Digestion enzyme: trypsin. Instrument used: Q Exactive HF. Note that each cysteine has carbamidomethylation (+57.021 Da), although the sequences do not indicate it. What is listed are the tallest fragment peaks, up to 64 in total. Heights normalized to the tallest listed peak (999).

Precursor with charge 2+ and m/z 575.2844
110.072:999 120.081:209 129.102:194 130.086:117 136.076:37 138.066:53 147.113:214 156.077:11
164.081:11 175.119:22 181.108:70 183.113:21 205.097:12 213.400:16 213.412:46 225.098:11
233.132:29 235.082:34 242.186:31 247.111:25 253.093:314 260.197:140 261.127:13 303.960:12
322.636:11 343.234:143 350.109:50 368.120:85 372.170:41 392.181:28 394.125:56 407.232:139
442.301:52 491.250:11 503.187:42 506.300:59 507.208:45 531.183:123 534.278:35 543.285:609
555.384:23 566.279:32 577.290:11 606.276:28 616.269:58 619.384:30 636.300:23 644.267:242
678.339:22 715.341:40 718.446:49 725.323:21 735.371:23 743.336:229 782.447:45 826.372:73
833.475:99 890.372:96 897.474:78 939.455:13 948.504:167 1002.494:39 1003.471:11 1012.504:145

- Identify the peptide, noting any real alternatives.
  HDDYLVM[Oxidation]LK (0.99)

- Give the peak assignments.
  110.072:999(immonium H) 120.081:209(?) 129.102:194(y1-H2O) 130.086:117(y1-NH3) 136.076:37(immonium Y) 138.066:53(?) 147.113:214(y1) 156.077:11(?)
164.081:11(?) 175.119:22(?) 181.108:70(?) 183.113:21(?) 205.097:12(?) 213.400:16(?) 213.412:46(?) 225.098:11(a2)
233.132:29(internal M[Oxidation]L-CO) 235.082:34(b2-H2O) 242.186:31(y2-H2O) 247.111:25(internal VM[Oxidation]) 253.093:314(b2) 260.197:140(y2) 261.127:13(internal M[Oxidation]L) 303.960:12(?)
322.636:11(b5^2) 343.234:143(y3-CH4SO) 350.109:50(b3-H2O) 368.120:85(b3) 372.170:41(b6^2) 392.181:28(internal DYL) 394.125:56(internal DDY) 407.232:139(y3)
442.301:52(y4-CH4SO) 491.250:11(internal DYLV) 503.187:42(a4) 506.300:59(y4) 507.208:45(internal DDYL) 531.183:123(b4) 534.278:35(?) 543.285:609(parent-CH4SO^2)
555.384:23(y5-CH4SO) 566.279:32(parent-H2O^2) 577.290:11(?) 606.276:28(?) 616.269:58(a5) 619.384:30(y5) 636.300:23(?) 644.267:242(b5)
678.339:22(?) 715.341:40(a6) 718.446:49(y6-CH4SO) 725.323:21(b6-H2O) 735.371:23(?) 743.336:229(b6) 782.447:45(y6) 826.372:73(b7-CH4SO)
833.475:99(y7-CH4SO) 890.372:96(b7) 897.474:78(y7) 939.455:13(b8-CH4SO) 948.504:167(y8-CH4SO) 1002.494:39(?) 1003.471:11(?) 1012.504:145(y8)